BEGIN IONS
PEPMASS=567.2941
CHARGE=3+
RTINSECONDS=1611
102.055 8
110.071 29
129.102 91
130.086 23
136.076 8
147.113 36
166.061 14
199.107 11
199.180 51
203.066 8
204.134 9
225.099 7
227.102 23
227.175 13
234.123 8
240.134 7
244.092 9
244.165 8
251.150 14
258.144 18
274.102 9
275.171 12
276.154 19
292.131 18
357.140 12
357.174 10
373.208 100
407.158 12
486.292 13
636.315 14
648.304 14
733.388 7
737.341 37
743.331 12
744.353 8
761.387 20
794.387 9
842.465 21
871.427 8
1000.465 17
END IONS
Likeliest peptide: LLSDATVEKDESHAGK
Confidence in the match: 90%
Calculated mass: 1698.8424 Da; Mass error: +10.6 ppm; Bonds covered: 8 of 15; Species: Homo sapiens; Precursor neutral mass: 1698.860 Da
Annotated peaks: y1 (147.113), y2 (204.134), y3 (275.171), y7 (743.331), y8 (871.427), y9 (1000.465), y12++ (636.315), y14++ (737.341), b2 (227.175), y1-H2O (129.102), y1-NH3 (130.086), y3-NH3 (258.144), a2 (199.180), int. SDA (274.102), imm E (102.055), imm H (110.071)

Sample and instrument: Sample from Homo sapiens. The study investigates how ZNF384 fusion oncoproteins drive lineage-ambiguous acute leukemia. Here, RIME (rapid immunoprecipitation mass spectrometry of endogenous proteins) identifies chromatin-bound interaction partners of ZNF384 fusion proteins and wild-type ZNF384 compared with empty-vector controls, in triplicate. Recorded for this sample: extract: RIME chromatin immunoprecipitation. The protein sample was treated with trypsin for digestion. Mass spectrometer: Q Exactive. Fragmentation method: HCD.